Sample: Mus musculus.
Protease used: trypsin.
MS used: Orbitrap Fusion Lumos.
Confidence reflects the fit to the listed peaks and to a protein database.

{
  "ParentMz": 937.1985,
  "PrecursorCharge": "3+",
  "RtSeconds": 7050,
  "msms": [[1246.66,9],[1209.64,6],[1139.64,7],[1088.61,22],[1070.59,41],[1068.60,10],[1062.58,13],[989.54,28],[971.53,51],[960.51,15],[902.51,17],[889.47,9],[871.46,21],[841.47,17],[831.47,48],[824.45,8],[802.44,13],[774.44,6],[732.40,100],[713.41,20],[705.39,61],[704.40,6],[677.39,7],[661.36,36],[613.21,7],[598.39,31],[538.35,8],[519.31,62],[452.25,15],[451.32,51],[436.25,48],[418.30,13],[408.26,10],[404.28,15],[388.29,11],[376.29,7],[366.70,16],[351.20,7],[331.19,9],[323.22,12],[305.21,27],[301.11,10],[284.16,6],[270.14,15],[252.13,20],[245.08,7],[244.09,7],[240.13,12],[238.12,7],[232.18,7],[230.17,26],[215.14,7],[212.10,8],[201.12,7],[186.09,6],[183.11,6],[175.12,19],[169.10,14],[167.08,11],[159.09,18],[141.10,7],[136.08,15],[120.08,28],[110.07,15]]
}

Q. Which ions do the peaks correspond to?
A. 451.32 [y1 +K[TMTpro]]; 598.39 [y2 +F]; 713.41 [y3 +D]; 841.47 [y4 +Q]; 1068.60 [y6 +NL]; 1139.64 [y7 +A]; 677.39 [y9²⁺ +TL]; 436.25 [b1 +[TMTpro]-M]; 661.36 [b4 +PAG]; 732.40 [b5 +A]; 831.47 [b6 +V]; 902.51 [b7 +A]; 989.54 [b8 +S]; 1088.61 [b9 +V]; 824.45 [y4-NH3]; 971.53 [b8-H2O]; 1070.59 [b9-H2O]; 408.26 [a1]; 704.40 [a5]; 141.10 [int. PA-CO]; 169.10 [int. PA]; 183.11 [int. TV-H2O]; 186.09 [int. AN]; 201.12 [int. TV]; 215.14 [int. TL]; 244.09 [int. QD]; 252.13 [int. PAT-H2O]; 270.14 [int. PAT]; 284.16 [int. SVP]; 120.08 [immonium F]; 305.21 [cleaved tag]

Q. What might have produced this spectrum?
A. [TMTpro]-MPAGAVASVPATVTLANLQDFK[TMTpro] (prob. 0.99)